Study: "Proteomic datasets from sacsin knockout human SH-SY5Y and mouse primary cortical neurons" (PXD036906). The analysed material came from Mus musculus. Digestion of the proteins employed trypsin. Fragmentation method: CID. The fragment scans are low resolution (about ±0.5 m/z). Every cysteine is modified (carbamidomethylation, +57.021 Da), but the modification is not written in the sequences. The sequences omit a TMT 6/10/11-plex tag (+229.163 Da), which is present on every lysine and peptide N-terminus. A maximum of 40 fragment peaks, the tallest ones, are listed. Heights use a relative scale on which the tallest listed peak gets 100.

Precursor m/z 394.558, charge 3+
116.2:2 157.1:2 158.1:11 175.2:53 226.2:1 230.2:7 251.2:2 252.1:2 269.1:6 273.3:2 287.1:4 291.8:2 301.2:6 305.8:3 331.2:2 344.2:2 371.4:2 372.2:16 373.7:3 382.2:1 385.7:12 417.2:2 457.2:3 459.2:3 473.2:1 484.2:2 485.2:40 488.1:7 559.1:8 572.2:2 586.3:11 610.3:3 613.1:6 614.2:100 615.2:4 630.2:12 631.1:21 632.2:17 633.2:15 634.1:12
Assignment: NEHIQVGR [near certain, 99%]
Modifications: only the fixed ones
Molecular formula: C47[13C]4H85N16[15N]O15
Intensity explained: 20%
Source protein: DnaJ homolog subfamily C member 10 (Dnajc10, Q9DC23)
Position in protein: 393-400
Neutral mass: 1180.652 Da
Ions assigned: 158.1 y1-NH3 | 175.2 y1 | 230.2 y4++ | 305.8 b3++ | 459.2 y4 | 610.3 b3